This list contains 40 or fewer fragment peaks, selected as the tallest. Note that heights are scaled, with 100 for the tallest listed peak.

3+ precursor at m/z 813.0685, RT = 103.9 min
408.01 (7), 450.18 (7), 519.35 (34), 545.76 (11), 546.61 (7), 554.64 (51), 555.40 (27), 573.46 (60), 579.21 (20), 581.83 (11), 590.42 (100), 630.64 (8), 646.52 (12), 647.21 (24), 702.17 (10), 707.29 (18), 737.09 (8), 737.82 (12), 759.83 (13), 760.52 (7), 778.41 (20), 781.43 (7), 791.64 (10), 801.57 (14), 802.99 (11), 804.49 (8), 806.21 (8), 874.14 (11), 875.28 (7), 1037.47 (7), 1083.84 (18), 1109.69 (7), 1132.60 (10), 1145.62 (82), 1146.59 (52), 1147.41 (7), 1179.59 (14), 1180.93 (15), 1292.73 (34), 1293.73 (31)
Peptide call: [+229.1629]-EASNNEYAALPEIVQEQM[+15.9949]R [90%]
Molecular formula: C100[13C]4H166N27[15N]O37S; Theoretical neutral mass: 2436.1794 Da; Precursor error: +1.8 ppm; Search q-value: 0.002; Measured neutral mass: 2436.184 Da; Specificity: one end was not made by the enzyme
Peak assignments: y3 (450.18), y4 (579.21), y5 (707.29), y6 (806.21), y9 (1145.62), y9^2 (573.46), b7 (1037.47), b7^2 (519.35), b9 (1179.59), b9^2 (590.42), b10 (1292.73), b10^2 (647.21), b12^2 (759.83), y9+i (1146.59), b10+i (1293.73)

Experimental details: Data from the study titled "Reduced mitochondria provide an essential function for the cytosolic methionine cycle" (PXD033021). Taxonomy: Paratrimastix pyriformis. Sample details: material: cells; tmt channels: differential centrifugation subcellular fractions (LOPIT). The protein sample was treated with trypsin for digestion. Spectra were recorded on Orbitrap Fusion using CID fragmentation. Fragment m/z values are accurate only to about 0.5.